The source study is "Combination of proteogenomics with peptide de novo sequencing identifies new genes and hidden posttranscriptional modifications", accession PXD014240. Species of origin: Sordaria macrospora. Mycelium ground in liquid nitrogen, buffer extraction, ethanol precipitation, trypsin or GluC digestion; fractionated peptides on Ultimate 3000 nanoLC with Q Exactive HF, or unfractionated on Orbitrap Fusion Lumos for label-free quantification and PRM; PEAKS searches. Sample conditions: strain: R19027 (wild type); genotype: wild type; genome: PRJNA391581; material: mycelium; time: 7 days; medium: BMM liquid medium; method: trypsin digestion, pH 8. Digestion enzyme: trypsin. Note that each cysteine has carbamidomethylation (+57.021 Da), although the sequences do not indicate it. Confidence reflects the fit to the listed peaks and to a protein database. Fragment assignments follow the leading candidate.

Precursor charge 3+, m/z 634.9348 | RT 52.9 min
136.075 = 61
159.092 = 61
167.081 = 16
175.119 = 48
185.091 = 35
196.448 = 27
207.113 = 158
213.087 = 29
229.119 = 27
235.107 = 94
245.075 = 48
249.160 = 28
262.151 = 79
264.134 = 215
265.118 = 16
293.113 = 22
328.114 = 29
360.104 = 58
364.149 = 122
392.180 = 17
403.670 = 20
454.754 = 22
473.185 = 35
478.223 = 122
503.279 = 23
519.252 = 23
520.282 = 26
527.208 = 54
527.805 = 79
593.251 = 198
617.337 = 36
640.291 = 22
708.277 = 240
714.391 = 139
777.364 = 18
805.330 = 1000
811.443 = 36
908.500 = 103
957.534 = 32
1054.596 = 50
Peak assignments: {"y1": 175.119, "y2": 262.151, "y4": 478.223, "y5": 593.251, "y6": 708.277, "y7": 805.330, "b2": 235.107, "b3": 364.149, "b4": 527.208, "b5": 640.291, "a2": 207.113, "PD-CO internal": 185.091, "PD internal": 213.087, "LD internal": 229.119, "DE internal": 245.075, "EY-CO internal": 265.118, "EY internal": 293.113, "PDD internal": 328.114, "DED internal": 360.104, "YLD internal": 392.180, "LDED internal": 473.185, "Y immonium": 136.075}
Sequence: SFEYLDEDVPDDSESR - very strong
PTMs: none; Monoisotopic mass: 1901.7803 Da; Matched intensity: 73%; From protein: J domain-containing protein (SMACR_01211, A0A8S8ZQ27)